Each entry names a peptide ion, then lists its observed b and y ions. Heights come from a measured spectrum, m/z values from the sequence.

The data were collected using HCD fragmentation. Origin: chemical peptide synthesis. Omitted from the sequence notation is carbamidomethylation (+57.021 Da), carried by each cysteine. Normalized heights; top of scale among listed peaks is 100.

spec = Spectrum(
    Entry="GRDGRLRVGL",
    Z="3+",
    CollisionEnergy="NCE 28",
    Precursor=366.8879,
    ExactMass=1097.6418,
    ions=[(132.102, 6, "y1"), (189.123, 5, "y2"), (214.130, 4, "b2"), (271.643, 5, "b5 2+"), (288.192, 1, "y3"), (329.157, 44, "b3"), (357.243, 1, "y6 2+"), (385.753, 100, "y7 2+"), (386.178, 2, "b4"), (406.236, 1, "b7 2+"), (443.267, 16, "y8 2+"), (444.293, 5, "y4"), (484.281, 4, "b9 2+"), (557.377, 8, "y5")]
)

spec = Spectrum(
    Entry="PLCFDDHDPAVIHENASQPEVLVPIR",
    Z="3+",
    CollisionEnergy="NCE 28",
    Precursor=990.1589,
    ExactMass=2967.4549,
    ions=[(175.119, 13, "y1"), (211.144, 27, "b2"), (371.175, 20, "b3"), (385.256, 53, "y3"), (484.324, 11, "y4"), (518.243, 5, "b4"), (584.740, 7, "b10 2+"), (597.408, 5, "y5"), (633.270, 14, "b5"), (634.274, 8, "b11 2+"), (696.477, 7, "y6"), (748.297, 15, "b6"), (759.346, 21, "b13 2+"), (794.926, 33, "y14 2+"), (823.867, 30, "b14 2+"), (851.468, 12, "y15 2+"), (880.888, 25, "b15 2+"), (916.407, 39, "b16 2+"), (922.572, 100, "y8"), (959.923, 12, "b17 2+"), (985.047, 38, "y18 2+"), (1000.383, 42, "b8"), (1023.952, 41, "b18 2+"), (1042.560, 9, "y19 2+"), (1050.631, 15, "y9"), (1111.090, 11, "y20 2+"), (1137.000, 9, "b20 2+"), (1137.663, 30, "y10"), (1208.700, 13, "y11"), (1267.541, 24, "b11"), (1292.610, 11, "b23 2+"), (1299.651, 13, "y23 2+"), (1322.743, 24, "y12"), (1379.666, 13, "y24 2+"), (1380.625, 23, "b12"), (1451.785, 21, "y13"), (1588.844, 8, "y14")]
)

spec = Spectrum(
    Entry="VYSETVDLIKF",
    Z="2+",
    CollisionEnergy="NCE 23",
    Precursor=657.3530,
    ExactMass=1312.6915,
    ions=[(166.086, 8, "y1"), (263.139, 42, "b2"), (294.181, 31, "y2"), (350.171, 6, "b3"), (407.265, 5, "y3"), (479.214, 2, "b4"), (520.349, 2, "y4"), (526.287, 2, "y9 2+"), (574.814, 4, "b10 2+"), (580.261, 2, "b5"), (607.819, 6, "y10 2+"), (635.376, 8, "y5"), (679.330, 2, "b6"), (734.445, 6, "y6"), (794.357, 2, "b7"), (835.492, 14, "y7"), (907.441, 7, "b8"), (964.535, 9, "y8"), (1020.525, 15, "b9"), (1051.567, 100, "y9"), (1148.620, 2, "b10"), (1214.630, 12, "y10")]
)

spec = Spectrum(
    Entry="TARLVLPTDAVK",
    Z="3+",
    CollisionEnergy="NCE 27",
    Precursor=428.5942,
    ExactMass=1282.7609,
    ions=[(147.113, 5, "y1"), (165.100, 1, "b3 2+"), (173.092, 1, "b2"), (221.642, 2, "b4 2+"), (246.181, 3, "y2"), (271.176, 9, "b5 2+"), (315.676, 43, "y6 2+"), (317.218, 6, "y3"), (327.719, 3, "b6 2+"), (329.193, 4, "b3"), (372.219, 2, "y7 2+"), (376.245, 1, "b7 2+"), (432.245, 7, "y4"), (442.277, 14, "b4"), (533.293, 17, "y5"), (541.346, 100, "b5"), (556.345, 2, "y10 2+"), (569.335, 1, "b11 2+"), (591.864, 2, "y11 2+"), (630.346, 93, "y6"), (654.430, 37, "b6"), (743.430, 4, "y7"), (842.498, 1, "y8")]
)

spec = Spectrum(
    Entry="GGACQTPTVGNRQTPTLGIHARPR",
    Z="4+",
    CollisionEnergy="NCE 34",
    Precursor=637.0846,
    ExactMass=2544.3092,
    ions=[(115.050, 2, "b2"), (175.119, 11, "y1"), (186.087, 11, "b3"), (272.172, 3, "y2"), (318.688, 6, "y5 2+"), (346.118, 6, "b4"), (403.741, 3, "y7 2+"), (499.310, 3, "y4"), (558.648, 6, "y15 3+"), (559.333, 7, "y10 2+"), (575.224, 2, "b6"), (625.354, 9, "y17 3+"), (636.369, 9, "y5"), (657.705, 100, "y18 3+"), (691.387, 48, "y19 3+"), (734.073, 19, "y20 3+"), (787.417, 14, "y21 3+"), (837.469, 4, "y15 2+"), (986.053, 9, "y18 2+")]
)

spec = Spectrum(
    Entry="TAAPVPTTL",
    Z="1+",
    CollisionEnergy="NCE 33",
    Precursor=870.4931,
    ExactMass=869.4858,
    ions=[(132.102, 1, "y1"), (173.092, 9, "b2"), (233.150, 23, "y2"), (244.129, 13, "b3"), (334.197, 8, "y3"), (341.182, 21, "b4"), (431.250, 100, "y4"), (440.250, 7, "b5"), (530.318, 2, "y5"), (537.303, 1, "b6"), (627.371, 8, "y6"), (698.408, 4, "y7")]
)

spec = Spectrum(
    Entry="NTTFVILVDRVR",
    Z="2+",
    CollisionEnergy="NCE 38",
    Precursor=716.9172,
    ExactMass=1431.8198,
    ions=[(175.119, 55, "y1"), (216.098, 100, "b2"), (274.187, 24, "y2"), (317.146, 17, "b3"), (379.238, 8, "y6 2+"), (430.288, 79, "y3"), (435.780, 15, "y7 2+"), (464.214, 15, "b4"), (485.314, 12, "y8 2+"), (545.315, 4, "y4"), (558.848, 14, "y9 2+"), (563.282, 14, "b5"), (609.372, 21, "y10 2+"), (644.384, 10, "y5"), (659.896, 14, "y11 2+"), (676.366, 4, "b6"), (757.468, 20, "y6"), (870.552, 24, "y7"), (969.620, 16, "y8"), (1116.689, 10, "y9"), (1159.647, 7, "b10"), (1217.736, 7, "y10"), (1258.715, 2, "b11")]
)

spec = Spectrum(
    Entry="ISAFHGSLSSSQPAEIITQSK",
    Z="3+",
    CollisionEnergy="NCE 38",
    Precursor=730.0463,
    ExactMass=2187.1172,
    ions=[(147.113, 100, "y1"), (201.123, 80, "b2"), (234.145, 39, "y2"), (362.203, 12, "y3"), (463.251, 63, "y4"), (493.779, 10, "y9 2+"), (556.288, 30, "b5"), (576.335, 71, "y5"), (613.309, 21, "b6"), (689.419, 23, "y6"), (813.425, 28, "b8"), (818.462, 26, "y7"), (889.499, 28, "y8"), (900.457, 15, "b9"), (986.552, 44, "y9"), (1074.521, 13, "b11")]
)